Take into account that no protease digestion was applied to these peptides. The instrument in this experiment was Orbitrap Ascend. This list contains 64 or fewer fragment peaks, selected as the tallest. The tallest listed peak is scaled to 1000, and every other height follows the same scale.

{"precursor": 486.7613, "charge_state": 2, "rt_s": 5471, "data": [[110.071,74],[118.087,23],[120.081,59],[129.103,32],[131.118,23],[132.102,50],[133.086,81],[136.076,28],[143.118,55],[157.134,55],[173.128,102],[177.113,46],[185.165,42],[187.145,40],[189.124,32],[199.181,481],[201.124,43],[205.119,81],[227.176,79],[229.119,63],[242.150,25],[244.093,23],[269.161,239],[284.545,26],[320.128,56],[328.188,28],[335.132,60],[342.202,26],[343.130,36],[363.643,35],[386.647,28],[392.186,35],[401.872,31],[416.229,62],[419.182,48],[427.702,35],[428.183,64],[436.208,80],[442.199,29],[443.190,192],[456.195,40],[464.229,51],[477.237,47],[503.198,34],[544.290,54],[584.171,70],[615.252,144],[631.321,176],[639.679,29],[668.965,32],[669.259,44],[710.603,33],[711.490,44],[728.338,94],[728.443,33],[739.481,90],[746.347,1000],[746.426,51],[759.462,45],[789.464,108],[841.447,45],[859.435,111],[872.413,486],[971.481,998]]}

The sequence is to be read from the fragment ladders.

The precursor sits at m/z 486.7613 with charge 2+, so the neutral mass is 971.508 Da.

The y-ion series, read from the C-terminus, with a start of 19.018 (water plus a proton):
y1 132.102: +113.084 = L/I
y2 269.161: +137.059 = H
y3 416.229: +147.068 = F
y? 544.290: +128.061 = a gap that could be Q, or A + G
y? 631.321: +87.031 = S
y? 746.347: +115.026 = D
y? 859.435: +113.088 = L/I
Gap from the last y ion to MH+: 113.08 = L/I

b-ion ladder, read starting at the N-terminus, from a single proton (1.007):
b2 227.176: +226.169 = perhaps L/I + L/I
b3 342.202: +115.026 = D

So far the sequence reads LLDS[gap 128.061]FHL, with masses in place of the unread parts. L = Leu or Ile.

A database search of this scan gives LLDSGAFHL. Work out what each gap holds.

128.061: GA, 128.059 by calculation
Whole peptide: calculated 971.508 Da, measured 971.508.

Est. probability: 99%
Fragment assignments: y(1) = 132.102, y(2) = 269.161, y(3) = 416.229, y(5) = 544.290, y(6) = 631.321, y(7) = 746.347, y(8) = 859.435, b(2) = 227.176, b(3) = 342.202, y(7)-H2O = 728.338, a(2) = 199.181, H immonium = 110.071, F immonium = 120.081